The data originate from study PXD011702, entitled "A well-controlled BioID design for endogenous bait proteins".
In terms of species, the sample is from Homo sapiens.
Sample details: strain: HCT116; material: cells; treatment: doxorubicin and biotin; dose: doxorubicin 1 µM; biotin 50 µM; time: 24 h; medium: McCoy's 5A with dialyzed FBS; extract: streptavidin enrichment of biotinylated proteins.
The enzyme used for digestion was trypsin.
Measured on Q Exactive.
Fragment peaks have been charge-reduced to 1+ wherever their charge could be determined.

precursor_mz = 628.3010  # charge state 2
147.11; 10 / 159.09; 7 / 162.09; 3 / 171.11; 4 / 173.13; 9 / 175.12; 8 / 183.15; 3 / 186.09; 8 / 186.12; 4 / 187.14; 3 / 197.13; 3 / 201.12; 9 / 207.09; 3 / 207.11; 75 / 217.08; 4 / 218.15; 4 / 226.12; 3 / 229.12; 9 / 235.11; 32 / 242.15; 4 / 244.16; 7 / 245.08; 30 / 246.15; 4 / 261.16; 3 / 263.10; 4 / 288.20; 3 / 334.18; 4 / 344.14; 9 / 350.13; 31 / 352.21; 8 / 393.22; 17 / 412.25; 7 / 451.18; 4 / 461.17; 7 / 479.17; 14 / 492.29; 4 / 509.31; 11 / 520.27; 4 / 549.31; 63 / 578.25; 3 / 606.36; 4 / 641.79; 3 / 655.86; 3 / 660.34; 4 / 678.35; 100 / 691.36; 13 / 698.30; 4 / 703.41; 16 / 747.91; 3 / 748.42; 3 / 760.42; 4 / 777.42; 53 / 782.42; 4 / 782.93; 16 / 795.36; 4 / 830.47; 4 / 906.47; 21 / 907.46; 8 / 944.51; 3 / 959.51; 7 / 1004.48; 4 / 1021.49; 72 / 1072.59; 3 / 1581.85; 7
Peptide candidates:
- SFDEVEGVFGR[Methyl] (0.55)
Neutral mass: 1254.587 Da
Interpreted peaks: y2 246.15; y3 393.22; y4 492.29; y5 549.31; y6 678.35; y7 777.42; y8 906.47; y9 1021.49; b2 235.11; b3 350.13; b4 479.17; b5 578.25; y6-18 660.34; b4-18 461.17; a2 207.11; a4 451.18; internal-EV-28 201.12; internal-DE-28 217.08; internal-EV 229.12; internal-DE 245.08; internal-FD 263.10; internal-DEV 344.14